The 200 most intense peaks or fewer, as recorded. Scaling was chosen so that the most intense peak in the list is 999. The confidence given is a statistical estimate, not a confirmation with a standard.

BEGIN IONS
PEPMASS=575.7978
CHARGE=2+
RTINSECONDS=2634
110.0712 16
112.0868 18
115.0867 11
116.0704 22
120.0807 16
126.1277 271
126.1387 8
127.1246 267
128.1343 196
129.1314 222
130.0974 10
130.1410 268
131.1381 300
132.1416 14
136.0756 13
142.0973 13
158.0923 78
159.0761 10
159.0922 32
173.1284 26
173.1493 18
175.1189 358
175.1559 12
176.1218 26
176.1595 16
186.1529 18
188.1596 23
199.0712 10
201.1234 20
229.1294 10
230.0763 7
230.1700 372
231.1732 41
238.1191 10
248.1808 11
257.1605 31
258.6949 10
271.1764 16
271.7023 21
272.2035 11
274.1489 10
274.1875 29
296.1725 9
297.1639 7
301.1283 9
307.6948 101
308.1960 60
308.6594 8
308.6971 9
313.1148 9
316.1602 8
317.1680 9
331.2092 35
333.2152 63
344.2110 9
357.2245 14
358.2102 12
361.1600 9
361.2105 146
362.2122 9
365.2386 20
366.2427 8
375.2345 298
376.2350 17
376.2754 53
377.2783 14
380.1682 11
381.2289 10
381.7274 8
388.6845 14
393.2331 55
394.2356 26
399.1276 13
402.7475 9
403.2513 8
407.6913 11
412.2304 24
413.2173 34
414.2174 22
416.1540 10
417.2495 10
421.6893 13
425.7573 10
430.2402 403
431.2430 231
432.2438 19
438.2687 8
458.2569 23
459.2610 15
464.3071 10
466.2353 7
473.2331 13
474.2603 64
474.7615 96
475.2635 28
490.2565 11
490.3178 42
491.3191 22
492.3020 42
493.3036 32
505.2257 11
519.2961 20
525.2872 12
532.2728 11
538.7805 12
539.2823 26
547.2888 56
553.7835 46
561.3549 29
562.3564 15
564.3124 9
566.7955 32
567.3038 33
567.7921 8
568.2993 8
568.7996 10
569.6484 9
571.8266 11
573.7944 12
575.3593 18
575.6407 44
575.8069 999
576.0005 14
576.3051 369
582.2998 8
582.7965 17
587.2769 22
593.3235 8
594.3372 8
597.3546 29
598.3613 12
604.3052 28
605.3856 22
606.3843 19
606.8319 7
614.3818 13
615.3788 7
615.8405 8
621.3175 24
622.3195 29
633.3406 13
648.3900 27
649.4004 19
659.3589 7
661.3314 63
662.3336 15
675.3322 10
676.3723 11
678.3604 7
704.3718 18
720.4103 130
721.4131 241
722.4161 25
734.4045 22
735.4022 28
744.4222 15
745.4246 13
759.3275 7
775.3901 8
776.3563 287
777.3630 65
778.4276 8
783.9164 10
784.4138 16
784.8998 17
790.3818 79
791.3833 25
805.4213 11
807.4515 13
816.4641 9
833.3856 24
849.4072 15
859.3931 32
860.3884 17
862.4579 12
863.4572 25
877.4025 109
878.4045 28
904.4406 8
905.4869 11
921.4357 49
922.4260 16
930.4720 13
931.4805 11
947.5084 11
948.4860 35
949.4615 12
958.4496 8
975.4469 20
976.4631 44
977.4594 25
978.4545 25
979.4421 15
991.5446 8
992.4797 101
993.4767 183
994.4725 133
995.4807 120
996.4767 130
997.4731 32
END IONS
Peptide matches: {"[TMT6plex]-MWNDTVR": "firm, 99%"}
Modified residues: a TMT 6/10/11-plex tag on the N-terminus
Formula: C47[13C]4H80N13[15N]O14S
Mass error: +0.6 ppm
Cleavages seen: 6 of 6
Order taken from the database: none
Peak annotations: 175.1189 (y1); 274.1875 (y2); 375.2345 (y3); 490.2565 (y4); 604.3052 (y5); 790.3818 (y6); 361.2105 (b1); 547.2888 (b2); 661.3314 (b3); 776.3563 (b4); 877.4025 (b5); 976.4631 (b6); 158.0923 (y1-NH3); 257.1605 (y2-NH3); 357.2245 (y3-H2O); 358.2102 (y3-NH3); 473.2331 (y4-NH3); 587.2769 (y5-NH3); 759.3275 (b4-NH3); 859.3931 (b5-H2O); 333.2152 (a1); 519.2961 (a2); 633.3406 (a3); 849.4072 (a5); 566.7955 (p-H2O(2+)); 416.1540 (internal WND); 112.0868 (R-NH3 immonium); 159.0922 (W immonium); 230.1700 (whole tag); 126.1277 (reporter); 127.1246 (reporter); 128.1343 (reporter); 129.1314 (reporter); 130.1410 (reporter); 131.1381 (reporter); 132.1416 (reporter iso1); 176.1218 (y1 iso1); 231.1732 (whole tag iso1); 362.2122 (b1 iso1); 376.2350 (y3 iso1); 662.3336 (b3 iso1); 777.3630 (b4 iso1); 791.3833 (y6 iso1); 878.4045 (b5 iso1); 977.4594 (b6 iso1); 978.4545 (b6 iso2)

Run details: The study covers Homo sapiens and Mus musculus. Experimental condition: method: TMT isobaric labelling, high pH reversed-phase fractionation, nanoLC-MS/MS DDA; fraction: fraction 11. The peptides come from proteins digested with trypsin. The technique used to fragment the peptides was HCD.